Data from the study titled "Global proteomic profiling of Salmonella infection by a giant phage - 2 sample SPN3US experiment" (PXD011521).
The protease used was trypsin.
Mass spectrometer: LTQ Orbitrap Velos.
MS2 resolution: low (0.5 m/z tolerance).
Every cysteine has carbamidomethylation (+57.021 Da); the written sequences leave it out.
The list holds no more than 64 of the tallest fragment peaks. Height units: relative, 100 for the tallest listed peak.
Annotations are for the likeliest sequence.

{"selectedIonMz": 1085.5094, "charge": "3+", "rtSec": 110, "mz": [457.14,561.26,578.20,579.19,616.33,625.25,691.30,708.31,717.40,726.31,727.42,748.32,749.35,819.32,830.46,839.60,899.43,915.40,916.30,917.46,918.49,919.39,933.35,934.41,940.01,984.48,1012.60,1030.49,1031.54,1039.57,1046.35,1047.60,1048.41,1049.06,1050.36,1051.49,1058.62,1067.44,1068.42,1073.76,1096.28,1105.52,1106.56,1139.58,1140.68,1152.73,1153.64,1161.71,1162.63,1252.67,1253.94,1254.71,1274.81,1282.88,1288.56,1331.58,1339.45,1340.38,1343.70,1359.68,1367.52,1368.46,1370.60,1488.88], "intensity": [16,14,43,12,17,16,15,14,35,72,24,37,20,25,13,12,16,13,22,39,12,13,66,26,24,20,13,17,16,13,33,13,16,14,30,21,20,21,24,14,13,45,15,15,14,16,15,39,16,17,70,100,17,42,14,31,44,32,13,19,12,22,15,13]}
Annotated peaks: 578.20 [y6] | 691.30 [y7] | 748.32 [y8] | 819.32 [y9] | 933.35 [y10] | 1046.35 [y11] | 1288.56 [y13] | 1359.68 [y14] | 457.14 [b5] | 625.25 [b7] | 726.31 [b8] | 1050.36 [b11] | 1048.41 [b22^2+] | 1105.52 [b23^2+] | 1161.71 [b24^2+] | 1253.94 [b26^2+] | 1282.88 [b27^2+] | 1339.45 [b28^2+] | 915.40 [y10-18] | 916.30 [y10-17] | 708.31 [b8-18] | 839.60 [b18-18^2+] | 1039.57 [b22-18^2+] | 579.19 [y6 iso1] | 727.42 [b8 iso1] | 749.35 [y8 iso1] | 1051.49 [b11 iso1]
Likeliest peptide: AAGEQPATPQVTAEDASASLAELLNAGLGGSDNE (confidence 0.90)
Mods: none
Formula: C134H216N38O56
Calculated mass: 3253.5222 Da
Mass error: -4.9 ppm
Explained intensity: 51%
Bonds covered: 13 of 33
Neutral mass: 3253.506 Da